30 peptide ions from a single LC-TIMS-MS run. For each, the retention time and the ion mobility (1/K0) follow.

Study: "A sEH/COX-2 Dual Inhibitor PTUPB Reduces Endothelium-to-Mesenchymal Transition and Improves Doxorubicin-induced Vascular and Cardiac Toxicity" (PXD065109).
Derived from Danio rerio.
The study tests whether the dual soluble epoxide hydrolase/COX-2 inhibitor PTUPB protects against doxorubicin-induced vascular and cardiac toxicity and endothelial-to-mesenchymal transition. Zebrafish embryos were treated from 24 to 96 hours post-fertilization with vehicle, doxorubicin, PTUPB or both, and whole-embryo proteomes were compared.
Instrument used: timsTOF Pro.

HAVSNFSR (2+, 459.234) RT 18.4 min; 1/K0 = 0.781
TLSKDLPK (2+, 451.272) RT 22.3 min; 1/K0 = 0.805
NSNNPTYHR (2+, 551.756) RT 14.9 min; 1/K0 = 0.822
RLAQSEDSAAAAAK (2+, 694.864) RT 19.1 min; 1/K0 = 0.958
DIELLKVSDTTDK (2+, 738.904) RT 64.4 min; 1/K0 = 1.000
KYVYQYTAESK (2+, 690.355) RT 24.5 min; 1/K0 = 0.935
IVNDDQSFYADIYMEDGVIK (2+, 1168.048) RT 66.3 min; 1/K0 = 1.239
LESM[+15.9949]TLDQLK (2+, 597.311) RT 50.0 min; 1/K0 = 0.890
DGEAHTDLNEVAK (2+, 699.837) RT 23.5 min; 1/K0 = 0.954
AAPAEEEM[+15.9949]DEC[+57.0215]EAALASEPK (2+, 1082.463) RT 40.6 min; 1/K0 = 1.118
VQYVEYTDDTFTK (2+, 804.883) RT 51.4 min; 1/K0 = 1.025
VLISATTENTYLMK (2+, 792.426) RT 60.2 min; 1/K0 = 1.052
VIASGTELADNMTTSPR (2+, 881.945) RT 50.8 min; 1/K0 = 1.077
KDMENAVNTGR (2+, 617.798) RT 19.4 min; 1/K0 = 0.863
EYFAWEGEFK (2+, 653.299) RT 66.6 min; 1/K0 = 0.909
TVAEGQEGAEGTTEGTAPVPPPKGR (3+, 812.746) RT 54.9 min; 1/K0 = 0.950
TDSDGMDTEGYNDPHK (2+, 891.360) RT 21.6 min; 1/K0 = 1.054
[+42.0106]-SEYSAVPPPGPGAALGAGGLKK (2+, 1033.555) RT 55.5 min; 1/K0 = 1.191
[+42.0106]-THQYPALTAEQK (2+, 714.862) RT 29.0 min; 1/K0 = 0.942
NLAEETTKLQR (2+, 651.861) RT 25.8 min; 1/K0 = 0.951
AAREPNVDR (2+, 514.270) RT 17.1 min; 1/K0 = 0.791
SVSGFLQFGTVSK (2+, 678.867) RT 67.0 min; 1/K0 = 0.939
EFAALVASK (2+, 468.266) RT 33.5 min; 1/K0 = 0.776
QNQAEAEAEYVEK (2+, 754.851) RT 25.8 min; 1/K0 = 0.978
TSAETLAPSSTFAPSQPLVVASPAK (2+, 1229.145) RT 58.8 min; 1/K0 = 1.241
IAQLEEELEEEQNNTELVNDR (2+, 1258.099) RT 56.2 min; 1/K0 = 1.236
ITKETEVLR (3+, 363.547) RT 22.7 min; 1/K0 = 0.724
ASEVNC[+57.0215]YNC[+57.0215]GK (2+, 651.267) RT 19.4 min; 1/K0 = 0.875
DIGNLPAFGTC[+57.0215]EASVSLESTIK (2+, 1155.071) RT 64.8 min; 1/K0 = 1.219
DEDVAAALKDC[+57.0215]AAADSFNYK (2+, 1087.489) RT 61.7 min; 1/K0 = 1.198